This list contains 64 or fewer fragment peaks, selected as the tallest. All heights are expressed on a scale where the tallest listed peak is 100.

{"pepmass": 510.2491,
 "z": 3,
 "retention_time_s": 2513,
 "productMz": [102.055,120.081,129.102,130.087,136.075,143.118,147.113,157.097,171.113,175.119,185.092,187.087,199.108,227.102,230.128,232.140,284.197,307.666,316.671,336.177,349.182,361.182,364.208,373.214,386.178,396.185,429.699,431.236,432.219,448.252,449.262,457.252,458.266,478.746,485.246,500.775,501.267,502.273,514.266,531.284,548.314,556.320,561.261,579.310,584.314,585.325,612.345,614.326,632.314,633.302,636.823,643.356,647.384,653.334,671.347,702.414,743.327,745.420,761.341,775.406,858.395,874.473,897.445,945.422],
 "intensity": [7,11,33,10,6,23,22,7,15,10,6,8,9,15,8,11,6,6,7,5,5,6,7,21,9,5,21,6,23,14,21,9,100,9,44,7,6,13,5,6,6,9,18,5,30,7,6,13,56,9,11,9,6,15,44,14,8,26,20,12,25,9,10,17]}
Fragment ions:
y1	175.119
y2	232.140
y3	361.182
y4	432.219
y5	561.261
y7	761.341
y8	858.395
y8++	429.699
y9	945.422
b3	386.178
b4	485.246
b5	584.314
b6	671.347
b6++	336.177
b8	897.445
y7-H2O	743.327
b6-H2O	653.334
a4	457.252
a5	556.320
immonium E	102.055
Best match: RDNVVSPEAEAEGR (confident, 99%)
Modified residues: none
Molecular formula: C61H101N21O25
Precursor mass error: -1.5 ppm
Matched intensity: 36%
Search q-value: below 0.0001

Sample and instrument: enzyme=trypsin. The mass spectrometer used was Orbitrap Exploris 480, with HCD as the fragmentation method.